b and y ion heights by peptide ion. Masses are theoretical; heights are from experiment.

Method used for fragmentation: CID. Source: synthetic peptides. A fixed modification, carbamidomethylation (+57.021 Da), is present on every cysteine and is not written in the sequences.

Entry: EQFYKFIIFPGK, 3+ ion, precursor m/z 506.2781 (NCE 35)
204.134 10 y2
258.108 20 b2
301.187 200 y3
337.715 30 y6++
411.250 50 y7++
448.255 430 y4
478.747 40 b7++
561.340 999 y5
630.363 200 y10++
674.424 140 y6
821.492 20 y7
843.404 20 b6

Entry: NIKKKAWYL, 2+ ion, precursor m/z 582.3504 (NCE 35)
228.134 70 b2
295.165 140 y2
356.229 20 b3
435.271 80 b7++
468.787 300 y7++
481.245 30 y3
484.324 40 b4
516.803 999 b8++
525.329 350 y8++
552.282 30 y4
612.419 50 b5
680.377 120 y5
683.456 50 b6
808.472 290 y6
869.536 160 b7
936.567 370 y7
1032.599 10 b8

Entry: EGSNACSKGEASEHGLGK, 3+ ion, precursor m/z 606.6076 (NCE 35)
204.134 55 y2
256.153 111 y5++
364.190 222 y7++
374.240 222 y4
399.709 444 y8++
492.741 333 y10++
511.299 333 y5
556.788 111 y11++
589.741 111 b12++
640.341 111 y6
680.320 999 y13++
715.838 611 y14++
722.792 55 b14++
727.373 389 y7
772.860 222 y15++
798.410 611 y8
807.844 166 b16++
816.376 278 y16++
836.355 222 b17++
844.886 111 y17++
984.474 55 y10

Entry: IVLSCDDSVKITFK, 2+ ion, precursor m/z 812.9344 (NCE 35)
294.181 40 y2
326.244 20 b3
395.229 100 y3
413.276 20 b4
469.271 10 y8++
508.313 80 y4
526.785 30 y9++
559.282 20 b10++
573.307 30 b5
606.800 60 y10++
615.824 30 b11++
636.408 100 y5
650.316 290 y11++
666.347 240 b12++
688.333 50 b6
706.858 809 y12++
735.476 50 y6
739.882 110 b13++
756.392 150 y13++
803.360 999 b7
822.508 60 y7
890.392 20 b8
937.535 100 y8
989.461 70 b9
1052.562 100 y9
1117.556 20 b10
1212.593 130 y10
1230.640 120 b11
1299.625 170 y11
1331.688 40 b12
1412.709 70 y12
1478.756 60 b13